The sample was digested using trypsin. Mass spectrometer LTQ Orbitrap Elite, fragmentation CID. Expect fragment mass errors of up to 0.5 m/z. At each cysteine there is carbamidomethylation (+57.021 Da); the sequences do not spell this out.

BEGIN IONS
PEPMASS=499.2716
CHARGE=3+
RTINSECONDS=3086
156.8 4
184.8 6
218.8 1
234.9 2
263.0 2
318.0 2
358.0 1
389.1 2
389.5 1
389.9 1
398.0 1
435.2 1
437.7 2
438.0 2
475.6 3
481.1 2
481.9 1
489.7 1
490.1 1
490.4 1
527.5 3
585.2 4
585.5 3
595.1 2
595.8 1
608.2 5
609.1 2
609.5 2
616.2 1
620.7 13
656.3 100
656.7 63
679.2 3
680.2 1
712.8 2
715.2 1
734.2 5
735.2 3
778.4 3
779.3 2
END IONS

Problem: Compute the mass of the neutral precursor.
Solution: First m/z − 1.00728, then × 3: 1494.793 Da.

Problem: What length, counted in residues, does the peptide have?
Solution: A total of 14 residues.

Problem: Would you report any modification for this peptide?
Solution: No reportable modification.

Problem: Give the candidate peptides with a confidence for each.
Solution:
1. ALAADLPELPDDKK	99%

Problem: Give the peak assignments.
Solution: y10 2+ at 585.5, y11 2+ +A at 620.7, y12 2+ +A at 656.3, y13 2+ +L at 712.8

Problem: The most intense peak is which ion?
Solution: Ion: y12 2+. m/z: 656.3. Corresponds to the last 12 residues (AADLPELPDDKK), charge 2+.

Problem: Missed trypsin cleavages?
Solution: 1: after K13.

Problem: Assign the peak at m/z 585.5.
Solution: m/z 585.5: y10 2+, the last 10 residues (DLPELPDDKK), charge 2+.

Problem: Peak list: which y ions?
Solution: y10, y11, y12 and y13.